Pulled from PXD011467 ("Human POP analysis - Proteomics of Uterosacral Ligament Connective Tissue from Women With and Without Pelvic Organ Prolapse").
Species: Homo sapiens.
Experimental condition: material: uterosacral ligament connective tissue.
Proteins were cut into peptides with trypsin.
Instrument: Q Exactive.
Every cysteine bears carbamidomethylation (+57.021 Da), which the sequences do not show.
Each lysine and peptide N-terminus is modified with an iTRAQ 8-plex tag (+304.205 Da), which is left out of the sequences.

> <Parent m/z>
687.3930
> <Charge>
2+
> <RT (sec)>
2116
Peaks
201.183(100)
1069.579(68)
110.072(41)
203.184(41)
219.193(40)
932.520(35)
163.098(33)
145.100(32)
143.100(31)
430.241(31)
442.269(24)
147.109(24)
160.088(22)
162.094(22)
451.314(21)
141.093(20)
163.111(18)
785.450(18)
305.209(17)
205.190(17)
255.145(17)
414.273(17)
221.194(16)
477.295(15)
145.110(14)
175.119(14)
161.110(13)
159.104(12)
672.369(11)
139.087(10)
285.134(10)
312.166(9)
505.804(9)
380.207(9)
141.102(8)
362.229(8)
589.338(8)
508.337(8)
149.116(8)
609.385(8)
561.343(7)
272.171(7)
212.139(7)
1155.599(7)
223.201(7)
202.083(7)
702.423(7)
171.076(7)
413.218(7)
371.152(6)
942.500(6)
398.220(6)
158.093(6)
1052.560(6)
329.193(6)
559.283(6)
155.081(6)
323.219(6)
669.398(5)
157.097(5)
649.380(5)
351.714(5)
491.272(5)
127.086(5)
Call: HFLIETGPR
Confidence: 0.99
Mods: only the fixed ones
Calculated monoisotopic mass: 1372.7770 Da
Explained intensity: 26%
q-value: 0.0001
From protein: Tensin-1 (TNS1, Q9HBL0)
Residues the ladder does not order: none
Annotation:
- H immonium, 110.072
- y1-NH3, 158.093
- y1, 175.119
- y2-NH3, 255.145
- y2, 272.171
- y3-NH3, 312.166
- y3, 329.193
- y4-NH3, 413.218
- a1, 414.273
- y4, 430.241
- b1, 442.269
- y5, 559.283
- a2, 561.343
- b2, 589.338
- y6, 672.369
- b3, 702.423
- y7, 785.450
- y8, 932.520